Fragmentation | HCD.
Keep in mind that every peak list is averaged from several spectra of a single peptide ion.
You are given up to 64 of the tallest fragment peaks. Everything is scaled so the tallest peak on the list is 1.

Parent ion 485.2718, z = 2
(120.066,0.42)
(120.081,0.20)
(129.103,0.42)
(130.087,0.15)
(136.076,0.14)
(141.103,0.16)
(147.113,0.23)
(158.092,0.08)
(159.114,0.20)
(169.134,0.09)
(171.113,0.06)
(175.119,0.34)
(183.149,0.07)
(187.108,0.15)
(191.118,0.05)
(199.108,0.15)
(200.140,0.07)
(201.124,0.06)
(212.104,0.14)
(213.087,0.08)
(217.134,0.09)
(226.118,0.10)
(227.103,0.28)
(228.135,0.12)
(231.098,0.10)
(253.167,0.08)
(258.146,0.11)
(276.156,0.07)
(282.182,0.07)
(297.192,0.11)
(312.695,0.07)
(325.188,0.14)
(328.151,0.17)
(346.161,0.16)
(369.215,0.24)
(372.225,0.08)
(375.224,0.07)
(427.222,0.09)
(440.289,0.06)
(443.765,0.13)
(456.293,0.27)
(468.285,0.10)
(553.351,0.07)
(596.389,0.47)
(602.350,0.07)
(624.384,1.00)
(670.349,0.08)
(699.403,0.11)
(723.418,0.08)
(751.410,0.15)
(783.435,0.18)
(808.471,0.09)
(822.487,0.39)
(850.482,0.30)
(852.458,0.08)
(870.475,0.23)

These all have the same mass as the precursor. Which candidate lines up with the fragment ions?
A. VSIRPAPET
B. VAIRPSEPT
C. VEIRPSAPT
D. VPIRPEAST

The answer is A, VSIRPAPET. b and y ions matched in the spectrum: 11 for A, 8 for B, 3 for C and 4 for D.

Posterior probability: 0.99
Assigned peaks: 120.07: y1 | 346.16: y3 | 670.35: y6 | 783.44: y7 | 870.48: y8 | 187.11: b2 | 456.29: b4 | 553.35: b5 | 624.38: b6 | 312.70: b6^2+ | 850.48: b8 | 231.10: y2-H2O | 328.15: y3-H2O | 852.46: y8-H2O | 427.22: y8-NH3^2+ | 282.18: b3-H2O | 159.11: a2 | 596.39: a6 | 822.49: a8